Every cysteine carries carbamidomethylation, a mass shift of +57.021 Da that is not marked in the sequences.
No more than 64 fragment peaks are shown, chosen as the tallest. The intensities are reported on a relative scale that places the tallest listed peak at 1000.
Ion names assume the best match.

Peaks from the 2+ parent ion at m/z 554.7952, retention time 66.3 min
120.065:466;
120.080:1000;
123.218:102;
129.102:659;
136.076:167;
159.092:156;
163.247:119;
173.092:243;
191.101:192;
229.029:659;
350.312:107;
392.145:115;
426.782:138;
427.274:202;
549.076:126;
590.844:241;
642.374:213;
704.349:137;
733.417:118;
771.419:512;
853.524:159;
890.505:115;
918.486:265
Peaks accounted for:
  120.065 y1
  191.101 y2
  642.374 b6
  771.419 b7
  918.486 b8
  173.092 y2-H2O
  392.145 DEF internal
  120.080 F immonium
Ranking:
1) KITALDEFAT | 90%
Mods: none; Precursor mass error: -4.8 ppm; Intensity explained: 48%; Backbone bonds with an ion: 4 of 9; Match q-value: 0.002; Species: Homo sapiens; Stretches of unproven order: K1-D6

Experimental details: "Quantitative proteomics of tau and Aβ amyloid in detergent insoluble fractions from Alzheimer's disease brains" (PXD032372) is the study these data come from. The biological source of the sample is Homo sapiens. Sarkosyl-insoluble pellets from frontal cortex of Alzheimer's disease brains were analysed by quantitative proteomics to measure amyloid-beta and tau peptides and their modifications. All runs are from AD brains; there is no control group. Conditions of this sample: material: frontal cortex; clinical group: Alzheimer's disease. The digest was prepared with Lys-N. Acquisition details: instrument Orbitrap Eclipse, fragmentation HCD.